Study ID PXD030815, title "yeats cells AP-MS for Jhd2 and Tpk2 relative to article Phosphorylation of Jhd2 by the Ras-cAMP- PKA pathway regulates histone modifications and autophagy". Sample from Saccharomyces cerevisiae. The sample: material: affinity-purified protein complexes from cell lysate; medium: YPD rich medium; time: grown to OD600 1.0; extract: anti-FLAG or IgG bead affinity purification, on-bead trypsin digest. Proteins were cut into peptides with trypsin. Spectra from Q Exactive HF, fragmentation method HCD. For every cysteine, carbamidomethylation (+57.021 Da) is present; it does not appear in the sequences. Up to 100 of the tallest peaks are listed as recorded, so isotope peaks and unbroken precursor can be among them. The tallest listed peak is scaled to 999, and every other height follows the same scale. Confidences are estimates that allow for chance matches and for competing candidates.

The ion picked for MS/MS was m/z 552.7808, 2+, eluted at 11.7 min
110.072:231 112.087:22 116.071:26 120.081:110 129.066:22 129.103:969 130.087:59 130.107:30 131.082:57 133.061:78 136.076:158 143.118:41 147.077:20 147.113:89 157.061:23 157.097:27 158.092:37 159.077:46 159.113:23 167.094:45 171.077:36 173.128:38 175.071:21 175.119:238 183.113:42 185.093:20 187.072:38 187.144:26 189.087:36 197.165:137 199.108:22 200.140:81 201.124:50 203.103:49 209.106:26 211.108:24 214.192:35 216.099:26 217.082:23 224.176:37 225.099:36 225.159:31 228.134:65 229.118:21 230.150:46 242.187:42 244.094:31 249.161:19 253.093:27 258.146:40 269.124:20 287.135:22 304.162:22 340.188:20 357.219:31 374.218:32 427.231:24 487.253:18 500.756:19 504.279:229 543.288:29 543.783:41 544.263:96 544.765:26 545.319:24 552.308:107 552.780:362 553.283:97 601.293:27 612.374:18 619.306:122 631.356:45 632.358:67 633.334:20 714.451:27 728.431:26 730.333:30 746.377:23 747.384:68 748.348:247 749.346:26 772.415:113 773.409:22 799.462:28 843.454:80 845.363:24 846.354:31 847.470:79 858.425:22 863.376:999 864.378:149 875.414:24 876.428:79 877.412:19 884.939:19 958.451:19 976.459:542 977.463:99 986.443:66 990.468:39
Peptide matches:
1. KIDEDSLER (secure)
PTMs: none
Calculated mass: 1103.5459 Da
Mass error: +1.1 ppm
Intensity explained: 48%
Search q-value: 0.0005
Species: Saccharomyces cerevisiae
Precursor neutral mass: 1103.547 Da
Residues the ladder does not order: S6-L7
Assignments:
863.38: y7
976.46: y8
552.78: precursor^2+
748.35: y6
175.12: y1
504.28: y4
864.38: y7 13C
619.31: y5
977.46: y8 13C
553.28: precursor^2+ 13C
544.26: precursor-NH3^2+
201.12: SL internal
242.19: b2
183.11: SL-H2O internal
173.13: SL-CO internal
158.09: y1-NH3
224.18: b2-H2O
214.19: a2
846.35: y7-NH3
225.16: b2-NH3
730.33: y6-H2O
544.77: precursor-NH3^2+ 13C
749.35: y6 13C
845.36: y7-H2O
112.09: R-NH3 immonium
287.14: y2-NH3
304.16: y2
229.12: ID internal
340.19: b3-NH3
958.45: y8-H2O
487.25: y4-NH3